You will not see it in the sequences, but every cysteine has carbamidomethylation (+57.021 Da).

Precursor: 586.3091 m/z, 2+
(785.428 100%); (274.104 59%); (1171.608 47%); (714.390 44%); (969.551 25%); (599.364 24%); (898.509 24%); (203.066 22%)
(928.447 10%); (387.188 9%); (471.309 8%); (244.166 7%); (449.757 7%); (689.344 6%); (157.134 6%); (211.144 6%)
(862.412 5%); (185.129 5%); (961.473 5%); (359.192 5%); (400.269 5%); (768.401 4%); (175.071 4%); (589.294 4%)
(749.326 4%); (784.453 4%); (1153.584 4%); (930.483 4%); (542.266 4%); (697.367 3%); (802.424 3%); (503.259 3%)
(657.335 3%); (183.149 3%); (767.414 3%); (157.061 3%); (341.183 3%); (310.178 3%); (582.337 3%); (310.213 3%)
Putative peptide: SDALADQARPK
Reliability: almost certain, 99%
Mods: none; Precursor error: +3.7 ppm; Intensity explained: 86%; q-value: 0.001; Protein: Zinc finger RNA-binding protein isoform X1 (LOC113503285, A0A7E5WJM6); Organism: Trichoplusia ni; Measured neutral mass: 1170.604 Da; Specificity: one end was not made by the enzyme; Order not fixed by the main ion series: S1-D2, P10-K11
Peak labels: 244.166 -> y2, 400.269 -> y3, 471.309 -> y4, 599.364 -> y5, 714.390 -> y6, 785.428 -> y7, 898.509 -> y8, 449.757 -> y8++, 969.551 -> y9, 203.066 -> b2, 274.104 -> b3, 387.188 -> b4, 928.447 -> b9, 582.337 -> y5-NH3, 697.367 -> y6-NH3, 767.414 -> y7-H2O, 768.401 -> y7-NH3, 175.071 -> a2, 359.192 -> a4, 1171.608 -> precursor, 157.134 -> internal-AL-CO, 185.129 -> internal-AL

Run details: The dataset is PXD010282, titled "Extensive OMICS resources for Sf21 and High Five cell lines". Species in the dataset: Spodoptera frugiperda and Trichoplusia ni. Conditions of this sample: strain: High Five; material: cells; extract: tryptic peptides, high pH reversed-phase prefractionated; method: MaxQuant Andromeda peak list, HCD FTMS. Enzymatic digestion was performed using trypsin. Processing: isotope clusters collapsed and converted to charge 1; other peaks left as measured.